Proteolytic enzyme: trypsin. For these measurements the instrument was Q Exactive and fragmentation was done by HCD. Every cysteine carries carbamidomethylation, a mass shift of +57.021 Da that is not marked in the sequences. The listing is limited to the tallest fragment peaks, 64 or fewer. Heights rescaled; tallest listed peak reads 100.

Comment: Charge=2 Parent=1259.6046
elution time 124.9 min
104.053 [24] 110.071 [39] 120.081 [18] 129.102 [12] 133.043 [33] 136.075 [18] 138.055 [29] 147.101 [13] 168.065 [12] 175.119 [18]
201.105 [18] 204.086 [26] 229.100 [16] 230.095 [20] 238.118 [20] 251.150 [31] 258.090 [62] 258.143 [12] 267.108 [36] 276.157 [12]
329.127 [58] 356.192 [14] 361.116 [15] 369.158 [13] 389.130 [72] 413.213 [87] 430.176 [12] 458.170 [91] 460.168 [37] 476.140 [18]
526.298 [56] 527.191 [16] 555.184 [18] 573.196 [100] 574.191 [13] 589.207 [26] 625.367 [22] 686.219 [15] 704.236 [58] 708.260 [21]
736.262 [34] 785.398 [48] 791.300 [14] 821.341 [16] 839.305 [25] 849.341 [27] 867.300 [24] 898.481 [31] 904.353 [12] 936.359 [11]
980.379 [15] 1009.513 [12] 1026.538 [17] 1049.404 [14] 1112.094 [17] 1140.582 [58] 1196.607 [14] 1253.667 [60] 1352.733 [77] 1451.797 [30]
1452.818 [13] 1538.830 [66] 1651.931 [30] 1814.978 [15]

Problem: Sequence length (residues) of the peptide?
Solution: 21 residues.

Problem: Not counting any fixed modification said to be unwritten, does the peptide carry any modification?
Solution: None to report.

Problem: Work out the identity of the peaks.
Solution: 104.05 [imm M], 110.07 [imm H], 129.10 [y_1-H2O], 133.04 [imm C(cam)], 136.08 [imm Y], 201.11 [a_2], 229.10 [b_2], 230.10 [internal-PC-CO], 251.15 [internal-LH], 258.09 [internal-PC], 258.14 [y_2-H2O], 267.11 [internal-HE], 276.16 [y_2], 329.13 [internal-PCA], 356.19 [internal-LNQ], 361.12 [internal-CAE], 389.13 [b_3], 413.21 [y_3], 458.17 [internal-PCAE], 460.17 [b_4], 476.14 [internal-CAED], 526.30 [y_4], 573.20 [internal-PCAED], 589.21 [b_5], 625.37 [y_5], 704.24 [b_6], 736.26 [internal-PCAEDY], 785.40 [y_6], 839.31 [a_7], 867.30 [b_7], 898.48 [y_7], 980.38 [b_8], 1009.51 [y_8-NH3], 1026.54 [y_8], 1049.40 [b_9-H2O], 1140.58 [y_9], 1253.67 [y_10], 1352.73 [y_11], 1451.80 [y_12], 1538.83 [y_13], 1651.93 [y_14], 1814.98 [y_15]

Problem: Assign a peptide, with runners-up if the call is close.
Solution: MPCAEDYLSVVLNQLCVLHEK
Conf.: very strong, 99%

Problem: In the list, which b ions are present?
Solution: b2, b3, b4, b5, b6, b7 and b8.

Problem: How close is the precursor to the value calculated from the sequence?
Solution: The calculated m/z equals 1259.6106; accordingly, the error equals -4.7 ppm.

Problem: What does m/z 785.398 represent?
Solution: That peak, m/z 785.398, is y_6: the last 6 residues (CVLHEK), charge 1+.

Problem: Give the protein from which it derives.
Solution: Albumin (ALB, P02768, Homo sapiens), residues 470 to 490.